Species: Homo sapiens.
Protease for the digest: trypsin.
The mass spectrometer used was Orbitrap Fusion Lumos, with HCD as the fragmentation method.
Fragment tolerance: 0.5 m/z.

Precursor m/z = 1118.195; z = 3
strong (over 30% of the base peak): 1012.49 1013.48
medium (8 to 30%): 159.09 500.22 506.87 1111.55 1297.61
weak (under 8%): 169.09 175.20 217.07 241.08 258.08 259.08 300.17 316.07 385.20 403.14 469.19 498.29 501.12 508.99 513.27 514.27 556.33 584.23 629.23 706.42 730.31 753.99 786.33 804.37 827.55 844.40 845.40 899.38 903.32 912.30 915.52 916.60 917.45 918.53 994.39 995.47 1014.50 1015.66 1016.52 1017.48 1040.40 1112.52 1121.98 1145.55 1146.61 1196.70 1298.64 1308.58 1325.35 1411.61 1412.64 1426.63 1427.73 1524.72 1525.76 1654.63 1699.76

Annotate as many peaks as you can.
y1 +R = 175.20; y3 +VE = 403.14; y4 +P = 500.22; y5 +E = 629.23; y6 +T = 730.31; y7 +N = 844.40; y8 +A = 915.52; y9 +P = 1012.49; y9++ = 506.87; y10 +V = 1111.55; y11 +W = 1297.61; y12 +E = 1426.63; y15 +GSE = 1699.76; b6 = 469.19; b7 +D = 584.23; b9 +GY = 804.37; b10 +L = 917.45; b11 +V = 1016.52; b12 +E = 1145.55; b13 +Y = 1308.58; b14 +C = 1411.61; b15 +L = 1524.72; y9-H2O = 994.39; y9-NH3 = 995.47; b9-H2O = 786.33; Imm-W = 159.09; y4 M+1 = 501.12; y7 M+1 = 845.40; y8 M+1 = 916.60; b10 M+1 = 918.53; y9 M+1 = 1013.48; b11 M+1 = 1017.48; b12 M+1 = 1146.61; y11 M+1 = 1298.64; b14 M+1 = 1412.64; y12 M+1 = 1427.73; b15 M+1 = 1525.76

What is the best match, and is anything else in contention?
IGAGGIDGYLVEYCLEGSEEWVPANTEPVER, 99%

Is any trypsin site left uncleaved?
Zero missed sites.

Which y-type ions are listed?
y1, y3, y4, y5, y6, y7, y8, y9, y10, y11, y12 and y15.

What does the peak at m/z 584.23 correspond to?
The signal at m/z 584.23 is annotated b7: the first 7 residues (IGAGGID), charge 1+.

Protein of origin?
Myosin-binding protein C, fast-type (MYBPC2, Q14324), residues 763 to 793.